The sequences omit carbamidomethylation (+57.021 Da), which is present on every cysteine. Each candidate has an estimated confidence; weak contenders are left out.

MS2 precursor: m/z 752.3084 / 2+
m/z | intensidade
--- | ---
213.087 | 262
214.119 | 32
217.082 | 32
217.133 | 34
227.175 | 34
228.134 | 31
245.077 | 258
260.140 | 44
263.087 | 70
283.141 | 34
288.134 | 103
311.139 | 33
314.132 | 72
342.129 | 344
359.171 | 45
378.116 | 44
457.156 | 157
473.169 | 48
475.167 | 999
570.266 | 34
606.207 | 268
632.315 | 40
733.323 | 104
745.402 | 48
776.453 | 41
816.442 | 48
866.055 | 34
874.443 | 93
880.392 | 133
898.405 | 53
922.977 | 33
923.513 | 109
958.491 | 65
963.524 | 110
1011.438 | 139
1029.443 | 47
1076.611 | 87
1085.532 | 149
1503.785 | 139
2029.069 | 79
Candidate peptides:
1. TWATQYFMPDED, 99%
Elemental formula: C68H90N14O23S
Error: -0.1 ppm
Backbone bonds with an ion: 6 of 11
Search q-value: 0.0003
Neutral mass: 1502.602 Da
Residues the ladder does not order: T1-W2, T4-F7, E11-D12
Labelled peaks: y2 263.087 | y3 378.116 | y4 475.167 | y5 606.207 | b2 288.134 | b3 359.171 | b7 898.405 | b8 1029.443 | y2-H2O 245.077 | y4-H2O 457.156 | b5-H2O 570.266 | b6-H2O 733.323 | b7-H2O 880.392 | b8-H2O 1011.438 | a2 260.140 | int. PD 213.087 | int. YF 311.139 | int. PDE 342.129 | int. MPDE 473.169

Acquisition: The specimen is from Nematostella vectensis. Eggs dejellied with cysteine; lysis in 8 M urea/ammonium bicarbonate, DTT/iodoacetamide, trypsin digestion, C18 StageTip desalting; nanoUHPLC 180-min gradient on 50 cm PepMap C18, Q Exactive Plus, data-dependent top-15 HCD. The digestion used trypsin. These are deconvoluted peaks, so an ion of higher charge, the precursor included, can appear at its 1+ m/z.